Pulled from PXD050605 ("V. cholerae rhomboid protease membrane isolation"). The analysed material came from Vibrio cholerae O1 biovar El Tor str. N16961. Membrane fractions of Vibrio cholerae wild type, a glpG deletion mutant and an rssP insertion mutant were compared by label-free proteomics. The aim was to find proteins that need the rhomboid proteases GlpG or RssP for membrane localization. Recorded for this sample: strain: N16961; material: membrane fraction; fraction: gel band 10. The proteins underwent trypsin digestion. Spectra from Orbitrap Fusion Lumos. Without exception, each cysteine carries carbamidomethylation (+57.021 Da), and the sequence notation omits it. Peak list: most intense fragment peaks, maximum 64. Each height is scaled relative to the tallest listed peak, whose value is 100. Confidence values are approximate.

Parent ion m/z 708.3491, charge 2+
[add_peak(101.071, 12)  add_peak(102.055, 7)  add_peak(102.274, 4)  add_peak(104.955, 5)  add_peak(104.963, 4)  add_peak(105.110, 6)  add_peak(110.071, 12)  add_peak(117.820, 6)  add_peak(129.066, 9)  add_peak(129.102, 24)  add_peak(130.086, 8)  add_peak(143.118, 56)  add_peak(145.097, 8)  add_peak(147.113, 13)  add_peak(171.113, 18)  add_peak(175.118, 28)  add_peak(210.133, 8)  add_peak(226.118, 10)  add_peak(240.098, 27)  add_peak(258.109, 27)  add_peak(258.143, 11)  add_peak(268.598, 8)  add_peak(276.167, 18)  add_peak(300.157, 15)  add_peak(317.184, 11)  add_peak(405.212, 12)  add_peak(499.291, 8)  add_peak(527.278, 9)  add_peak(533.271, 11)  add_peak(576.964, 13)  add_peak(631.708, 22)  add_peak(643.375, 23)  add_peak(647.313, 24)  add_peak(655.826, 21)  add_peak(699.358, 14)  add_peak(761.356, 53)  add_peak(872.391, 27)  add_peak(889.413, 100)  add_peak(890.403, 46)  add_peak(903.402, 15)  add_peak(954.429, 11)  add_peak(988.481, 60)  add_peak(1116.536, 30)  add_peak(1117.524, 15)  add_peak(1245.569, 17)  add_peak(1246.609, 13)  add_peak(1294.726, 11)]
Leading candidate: GIEQVQNNQETR
Posterior probability: 0.99
Modified residues: none
Explained intensity: 61%
Source protein: DUF58 domain-containing protein (VC_A0174, Q9KMZ2)
Species: Vibrio cholerae
Order taken from the database: G1-I2
Explained peaks:
101.071,imm(Q)
102.055,imm(E)
143.118,a2
171.113,b2
175.118,y1
240.098,internal EQ-H2O
258.109,internal EQ
276.167,y2
300.157,b3
405.212,y3
499.291,a5
527.278,b5
533.271,y4
647.313,y5
761.356,y6
872.391,y7-NH3
889.413,y7
988.481,y8
1116.536,y9
1245.569,y10